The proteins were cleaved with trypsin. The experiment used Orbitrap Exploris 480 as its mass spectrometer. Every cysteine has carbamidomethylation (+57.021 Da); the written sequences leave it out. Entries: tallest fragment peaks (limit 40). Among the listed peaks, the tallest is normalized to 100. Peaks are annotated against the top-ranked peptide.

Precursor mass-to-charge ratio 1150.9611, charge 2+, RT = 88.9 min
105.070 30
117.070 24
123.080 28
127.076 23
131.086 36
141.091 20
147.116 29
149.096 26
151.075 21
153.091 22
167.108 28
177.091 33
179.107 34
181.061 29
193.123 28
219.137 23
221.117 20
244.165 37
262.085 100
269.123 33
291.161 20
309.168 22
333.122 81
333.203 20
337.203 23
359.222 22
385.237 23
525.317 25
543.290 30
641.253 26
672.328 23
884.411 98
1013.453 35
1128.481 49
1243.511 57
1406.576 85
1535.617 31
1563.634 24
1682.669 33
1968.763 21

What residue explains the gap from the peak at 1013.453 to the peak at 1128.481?
Subtraction gives 115.028, which matches the residue mass of aspartate (D) (115.027).

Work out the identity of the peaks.
244.17 = y2 | 262.09 = b2 | 269.12 = b3-CH4SO | 333.12 = b3 | 543.29 = y5 | 641.25 = int PDEQGN | 672.33 = y6 | 884.41 = y8 | 1013.45 = y9 | 1128.48 = y10 | 1243.51 = y11 | 1406.58 = y12 | 1535.62 = y13 | 1682.67 = y14

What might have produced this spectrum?
NM(ox)AE(me)E(me)FEYDDEPDEQGNPK - good

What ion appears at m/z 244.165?
The ion observed at m/z 244.165 is y2. It represents the last 2 residues (PK), charge 1+.